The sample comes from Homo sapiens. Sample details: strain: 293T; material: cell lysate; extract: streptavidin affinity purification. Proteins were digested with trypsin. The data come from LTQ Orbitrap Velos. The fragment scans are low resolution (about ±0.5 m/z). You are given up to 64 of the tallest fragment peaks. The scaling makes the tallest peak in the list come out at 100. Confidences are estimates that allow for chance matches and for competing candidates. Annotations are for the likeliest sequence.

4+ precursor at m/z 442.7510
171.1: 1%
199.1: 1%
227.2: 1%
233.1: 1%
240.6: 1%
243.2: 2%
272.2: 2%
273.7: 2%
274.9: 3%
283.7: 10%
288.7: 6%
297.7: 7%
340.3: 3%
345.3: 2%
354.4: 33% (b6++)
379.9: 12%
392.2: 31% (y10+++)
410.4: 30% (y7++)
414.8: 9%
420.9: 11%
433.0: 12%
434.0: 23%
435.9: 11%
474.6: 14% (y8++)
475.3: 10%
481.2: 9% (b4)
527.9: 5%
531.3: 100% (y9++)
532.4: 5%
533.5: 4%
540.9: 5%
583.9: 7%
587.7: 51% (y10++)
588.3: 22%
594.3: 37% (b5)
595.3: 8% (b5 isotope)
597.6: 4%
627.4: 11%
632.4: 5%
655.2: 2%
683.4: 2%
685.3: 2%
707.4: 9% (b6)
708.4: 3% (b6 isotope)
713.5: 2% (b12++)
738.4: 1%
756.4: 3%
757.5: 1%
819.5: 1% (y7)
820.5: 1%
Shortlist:
- NK[+8.0142]ETLIIEPEK[+8.0142]NASR[+10.0083] (confidence 99%)
Calculated mass: 1766.9737 Da
Intensity explained: 61%
Source protein: Protein phosphatase 1 regulatory subunit 12A (PPP1R12A, O14974)
Species: Homo sapiens
Precursor neutral mass: 1766.975 Da
Residues the ladder does not order: N1-T4, P9-N12, A13-R15